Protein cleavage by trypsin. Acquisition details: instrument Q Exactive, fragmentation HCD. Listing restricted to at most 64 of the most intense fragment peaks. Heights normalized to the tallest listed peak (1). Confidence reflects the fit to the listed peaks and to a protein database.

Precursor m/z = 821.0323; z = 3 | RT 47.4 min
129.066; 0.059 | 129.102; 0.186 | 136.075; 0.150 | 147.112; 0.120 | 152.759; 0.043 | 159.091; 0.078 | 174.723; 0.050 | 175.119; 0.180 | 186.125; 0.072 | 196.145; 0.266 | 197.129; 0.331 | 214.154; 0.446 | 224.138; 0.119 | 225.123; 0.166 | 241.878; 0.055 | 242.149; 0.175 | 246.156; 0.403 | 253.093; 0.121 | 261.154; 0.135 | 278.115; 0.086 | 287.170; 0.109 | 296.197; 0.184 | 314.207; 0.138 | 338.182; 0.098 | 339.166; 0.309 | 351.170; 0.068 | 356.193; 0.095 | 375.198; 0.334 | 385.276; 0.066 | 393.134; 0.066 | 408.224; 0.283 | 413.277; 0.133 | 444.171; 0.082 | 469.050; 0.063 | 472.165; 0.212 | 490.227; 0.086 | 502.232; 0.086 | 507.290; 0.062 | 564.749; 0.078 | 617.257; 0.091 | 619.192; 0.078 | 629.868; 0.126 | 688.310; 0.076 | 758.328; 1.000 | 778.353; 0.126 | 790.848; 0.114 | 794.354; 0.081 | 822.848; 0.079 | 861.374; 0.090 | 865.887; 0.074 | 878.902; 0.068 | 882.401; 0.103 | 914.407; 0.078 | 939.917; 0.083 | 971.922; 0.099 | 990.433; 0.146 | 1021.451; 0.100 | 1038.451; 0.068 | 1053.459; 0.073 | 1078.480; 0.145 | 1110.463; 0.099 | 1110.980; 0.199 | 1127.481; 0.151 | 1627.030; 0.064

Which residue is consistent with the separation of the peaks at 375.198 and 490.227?
The spacing comes out at 115.029. That corresponds to aspartate (D), residue mass 115.027.

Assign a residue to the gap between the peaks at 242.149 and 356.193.
Peak-to-peak difference 114.044; matches asparagine (N), residue mass 114.043.

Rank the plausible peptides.
QLNYDAIHDTVHEM[Oxidation]C[Carbamidomethyl]KDEAR, 0.85 or QLNYDAIH[Oxidation]DTVHEMC[Carbamidomethyl]KDEAR, 0.10

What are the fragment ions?
m/z 175.119: y1 +R
m/z 246.156: y2 +A
m/z 375.198: y3 +E
m/z 490.227: y4 +D
m/z 778.353: y6 +C[Carbamidomethyl]K
m/z 878.902: y14++
m/z 914.407: y15++ +A
m/z 971.922: y16++ +D
m/z 1053.459: y17++ +Y
m/z 1110.463: y18++ +N
m/z 242.149: b2 +QL
m/z 356.193: b3 +N
m/z 990.433: y8-CH4SO
m/z 1021.451: y17-CH4SO++
m/z 1078.480: y18-CH4SO++
m/z 224.138: b2-H2O
m/z 225.123: b2-NH3
m/z 338.182: b3-H2O
m/z 339.166: b3-NH3
m/z 502.232: b4-NH3
m/z 617.257: b5-NH3
m/z 214.154: a2
m/z 136.075: immonium Y